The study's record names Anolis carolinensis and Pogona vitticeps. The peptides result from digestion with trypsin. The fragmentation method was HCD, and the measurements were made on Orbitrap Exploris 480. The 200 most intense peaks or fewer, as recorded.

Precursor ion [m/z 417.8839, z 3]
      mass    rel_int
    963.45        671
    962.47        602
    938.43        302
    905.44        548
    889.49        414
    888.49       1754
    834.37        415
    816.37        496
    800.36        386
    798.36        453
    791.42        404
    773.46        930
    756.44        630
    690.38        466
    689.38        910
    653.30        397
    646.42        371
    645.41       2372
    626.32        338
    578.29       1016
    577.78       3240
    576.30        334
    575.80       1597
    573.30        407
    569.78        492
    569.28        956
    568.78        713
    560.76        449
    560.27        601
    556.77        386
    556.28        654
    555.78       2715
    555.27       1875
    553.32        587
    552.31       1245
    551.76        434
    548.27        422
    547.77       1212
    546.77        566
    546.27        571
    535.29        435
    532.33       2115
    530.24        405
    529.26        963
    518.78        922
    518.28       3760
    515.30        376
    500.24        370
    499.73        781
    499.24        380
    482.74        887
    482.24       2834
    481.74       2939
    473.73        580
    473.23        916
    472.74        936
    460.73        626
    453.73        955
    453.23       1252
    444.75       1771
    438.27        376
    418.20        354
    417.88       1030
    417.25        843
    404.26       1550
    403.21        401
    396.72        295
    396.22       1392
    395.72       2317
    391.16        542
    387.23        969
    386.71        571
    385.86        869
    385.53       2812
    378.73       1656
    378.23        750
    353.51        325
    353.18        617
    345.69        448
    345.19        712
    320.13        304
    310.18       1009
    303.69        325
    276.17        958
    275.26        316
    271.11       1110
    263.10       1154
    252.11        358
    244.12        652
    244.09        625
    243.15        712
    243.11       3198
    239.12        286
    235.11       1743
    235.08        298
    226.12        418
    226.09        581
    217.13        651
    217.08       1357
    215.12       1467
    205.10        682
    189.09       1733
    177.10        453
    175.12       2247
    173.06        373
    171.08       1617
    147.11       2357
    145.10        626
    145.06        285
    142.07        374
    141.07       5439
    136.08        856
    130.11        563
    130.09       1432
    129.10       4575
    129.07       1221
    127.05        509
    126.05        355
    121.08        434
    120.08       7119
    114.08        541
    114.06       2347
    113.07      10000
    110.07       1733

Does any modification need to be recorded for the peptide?
No, none to report.

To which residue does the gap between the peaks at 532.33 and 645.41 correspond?
The spacing of 113.08 matches leucine or isoleucine (L/I), whose residue mass is 113.08.

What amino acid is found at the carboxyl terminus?
Arginine (R).

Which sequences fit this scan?
TDFDQLQKTR
Est. probability: 99%

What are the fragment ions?
immonium F 120.08 | y8++ 518.28 | y5+ 645.41 | y1+ 175.12 | y4+ 532.33 | y7++ 444.75 | y7+ 888.49 | a2+ 189.09 | y6-NH3++ 378.73 | y9++ 575.80 | y3+ 404.26 | b2+ 217.08 | y6++ 387.23 | y2+ 276.17 | y6+ 773.46 | y8++ isotope 518.78 | y6-H2O++ 378.23 | y6-NH3+ 756.44 | int FDQ 391.16 | immonium F isotope 121.08 | y7+ isotope 889.49 | y4-NH3+ 515.30 | y9++ isotope 576.30

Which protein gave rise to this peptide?
Desmoplakin (dsp, H9G6P9, Anolis carolinensis), residues 1157 to 1166 (other genes whose proteins hold it: 1).